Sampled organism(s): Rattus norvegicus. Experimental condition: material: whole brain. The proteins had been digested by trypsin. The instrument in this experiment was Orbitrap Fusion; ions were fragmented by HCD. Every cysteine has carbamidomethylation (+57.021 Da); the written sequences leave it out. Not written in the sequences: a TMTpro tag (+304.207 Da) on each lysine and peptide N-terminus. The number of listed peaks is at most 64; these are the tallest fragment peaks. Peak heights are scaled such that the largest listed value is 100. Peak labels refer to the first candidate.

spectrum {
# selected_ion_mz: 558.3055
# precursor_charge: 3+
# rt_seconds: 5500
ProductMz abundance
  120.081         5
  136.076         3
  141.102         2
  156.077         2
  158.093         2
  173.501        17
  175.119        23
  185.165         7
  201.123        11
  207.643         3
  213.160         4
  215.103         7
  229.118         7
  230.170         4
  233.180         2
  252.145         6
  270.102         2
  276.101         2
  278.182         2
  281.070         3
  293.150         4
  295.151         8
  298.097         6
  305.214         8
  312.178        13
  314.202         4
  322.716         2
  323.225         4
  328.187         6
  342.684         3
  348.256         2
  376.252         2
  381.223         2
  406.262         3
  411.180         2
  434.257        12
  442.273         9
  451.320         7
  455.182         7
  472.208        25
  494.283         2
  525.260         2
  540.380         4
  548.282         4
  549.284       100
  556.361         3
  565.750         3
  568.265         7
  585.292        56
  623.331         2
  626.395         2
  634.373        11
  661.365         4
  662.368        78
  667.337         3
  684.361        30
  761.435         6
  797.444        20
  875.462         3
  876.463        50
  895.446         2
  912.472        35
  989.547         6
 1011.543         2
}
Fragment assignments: 549.284: b2, 662.368: b3, 585.292: y4, 876.463: b5, 912.472: y7, 684.361: y5, 472.208: y3, 175.119: y1, 797.444: y6, 312.178: y2, 434.257: b1, 201.123: int. DL-CO, 634.373: a3, 305.214: whole tag, 295.151: y2-NH3, 455.182: y3-NH3, 568.265: y4-NH3, 215.103: int. VD, 229.118: int. DL, 185.165: int. LV-CO, 298.097: int. CH, 989.547: b6, 328.187: int. DLV, 761.435: b4, 213.160: int. LV, 293.150: y4++, 667.337: y5-NH3, 406.262: a1, 342.684: y5++, 1011.543: y8, 895.446: y7-NH3, 411.180: int. LCH, 270.102: int. CH-CO, 158.093: y1-NH3
Peptide call: EDLVDLVLCHR [almost certain]
Modifications: only the fixed ones; Formula: C66[13C]7H122N18[15N]2O22S; Calculated mass: 1671.8939 Da; Precursor error: +0.5 ppm; Explained intensity: 83%; Bond coverage: 10 of 10; Protein: E3 ubiquitin-protein ligase RNF34 (Rnf34, Q6AYH3); Location: 141-151; Observed mass: 1671.895 Da; Residues the ladder does not order: none